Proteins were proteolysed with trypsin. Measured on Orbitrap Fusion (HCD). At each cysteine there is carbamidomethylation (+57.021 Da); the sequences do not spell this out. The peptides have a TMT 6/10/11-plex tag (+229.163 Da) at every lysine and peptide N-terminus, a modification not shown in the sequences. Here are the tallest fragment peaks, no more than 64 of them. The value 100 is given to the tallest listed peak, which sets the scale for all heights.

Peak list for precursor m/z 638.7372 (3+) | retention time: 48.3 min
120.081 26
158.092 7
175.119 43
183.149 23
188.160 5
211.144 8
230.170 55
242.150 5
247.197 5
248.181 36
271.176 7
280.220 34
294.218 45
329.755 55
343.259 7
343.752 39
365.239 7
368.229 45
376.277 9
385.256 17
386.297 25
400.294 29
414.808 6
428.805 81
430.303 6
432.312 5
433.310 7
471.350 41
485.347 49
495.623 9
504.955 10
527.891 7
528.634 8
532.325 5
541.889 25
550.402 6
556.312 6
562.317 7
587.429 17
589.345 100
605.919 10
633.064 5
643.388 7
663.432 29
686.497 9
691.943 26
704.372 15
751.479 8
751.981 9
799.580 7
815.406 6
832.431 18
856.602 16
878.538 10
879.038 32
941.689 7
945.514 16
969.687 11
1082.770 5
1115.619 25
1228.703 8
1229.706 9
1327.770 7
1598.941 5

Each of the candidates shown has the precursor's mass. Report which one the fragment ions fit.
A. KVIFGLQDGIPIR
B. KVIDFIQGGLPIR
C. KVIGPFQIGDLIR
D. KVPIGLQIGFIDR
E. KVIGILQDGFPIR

Option E: KVIGILQDGFPIR.

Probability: 99%
Peak identities:
120.081	immonium F
158.092	y1-NH3
175.119	y1
183.149	int(PI-CO)
211.144	int(PI)
230.170	intact tag
242.150	int(LQ)
271.176	y2-NH3
294.218	b1^2
343.752	b2^2
368.229	y3-NH3
385.256	y3
400.294	b3^2
428.805	b4^2
485.347	b5^2
532.325	y4
541.889	b6^2
587.429	b1
589.345	y5
605.919	b7^2
633.064	prec-NH3^3
663.432	b8^2
686.497	b2
691.943	b9^2
704.372	y6
799.580	b3
815.406	y7-NH3
832.431	y7
856.602	b4
941.689	a5
945.514	y8
969.687	b5
1082.770	b6
1115.619	y10
1228.703	y11
1229.706	y11 iso1
1327.770	y12